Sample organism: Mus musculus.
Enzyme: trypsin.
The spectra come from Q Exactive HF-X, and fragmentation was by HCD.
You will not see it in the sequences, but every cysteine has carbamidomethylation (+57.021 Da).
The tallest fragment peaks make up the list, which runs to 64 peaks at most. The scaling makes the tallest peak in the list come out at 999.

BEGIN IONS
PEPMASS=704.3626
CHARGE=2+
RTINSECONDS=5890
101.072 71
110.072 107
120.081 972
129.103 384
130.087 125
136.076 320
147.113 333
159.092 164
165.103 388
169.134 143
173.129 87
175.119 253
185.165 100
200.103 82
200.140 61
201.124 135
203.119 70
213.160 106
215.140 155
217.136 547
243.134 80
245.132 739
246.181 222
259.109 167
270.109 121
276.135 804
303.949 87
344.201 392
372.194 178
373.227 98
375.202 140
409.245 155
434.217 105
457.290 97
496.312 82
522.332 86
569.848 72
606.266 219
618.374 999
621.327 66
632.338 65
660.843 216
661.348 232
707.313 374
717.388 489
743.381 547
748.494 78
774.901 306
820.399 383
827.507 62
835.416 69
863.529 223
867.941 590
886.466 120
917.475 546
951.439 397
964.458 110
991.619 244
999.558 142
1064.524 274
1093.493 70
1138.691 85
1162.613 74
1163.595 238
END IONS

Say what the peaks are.
y1 +R at 175.12, y3 +MQ at 434.22, y5 +GD at 606.27, y6 +T at 707.31, y7 +L at 820.40, y8 +M at 951.44, y9 +L at 1064.52, y10 +V at 1163.60, b2 +IM at 245.13, b3 +V at 344.20, b4 +L at 457.29, a2 at 217.14, immonium Q at 101.07

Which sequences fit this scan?
  IMVLMLTGDMQR - very high, 99%
Further peaks fit a co-eluting peptide: GDPFKDIILYVK, charge 2, m/z 704.40; its peaks: y1 at 147.11, y2 at 246.18, b3 at 270.11, y3 at 409.25, y4 at 522.33, y6 at 748.49, y7 at 863.53, b8 at 886.47, y8 at 991.62, b9 at 999.56, y9 at 1138.69, b10 at 1162.61